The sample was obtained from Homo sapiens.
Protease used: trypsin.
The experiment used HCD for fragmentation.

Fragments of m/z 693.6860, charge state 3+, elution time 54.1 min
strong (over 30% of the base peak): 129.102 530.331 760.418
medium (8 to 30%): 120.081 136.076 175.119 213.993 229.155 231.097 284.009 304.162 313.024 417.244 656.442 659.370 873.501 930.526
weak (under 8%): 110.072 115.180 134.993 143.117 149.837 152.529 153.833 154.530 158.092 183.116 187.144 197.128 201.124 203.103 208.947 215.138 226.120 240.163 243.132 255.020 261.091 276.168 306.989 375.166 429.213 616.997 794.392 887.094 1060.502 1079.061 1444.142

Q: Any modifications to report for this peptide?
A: None to report.

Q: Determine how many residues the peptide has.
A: Peptide length = 18 residues.

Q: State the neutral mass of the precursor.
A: 2078.036 Da, where the mass equals 3 times (m/z − 1.00728).

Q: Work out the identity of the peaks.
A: 120.081: imm(F), 158.092: y1-17, 175.119: y1, 187.144: internal IT-28, 197.128: internal IT-18, 203.103: internal TE-28, 215.138: internal IT, 231.097: internal TE, 243.132: internal EL, 261.091: internal ME, 276.168: b2, 304.162: y2, 417.244: y3, 530.331: y4, 659.370: y5, 760.418: y6, 873.501: y7, 930.526: y8

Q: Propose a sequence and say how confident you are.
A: FKMELEADNAGITEILER
Assignment confidence: 0.98

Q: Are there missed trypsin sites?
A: Yes, 1; the enzyme did not cut after K2.

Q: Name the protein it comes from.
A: Inhibitor of growth protein 3 (ING3, Q9NXR8), residues 104 to 121.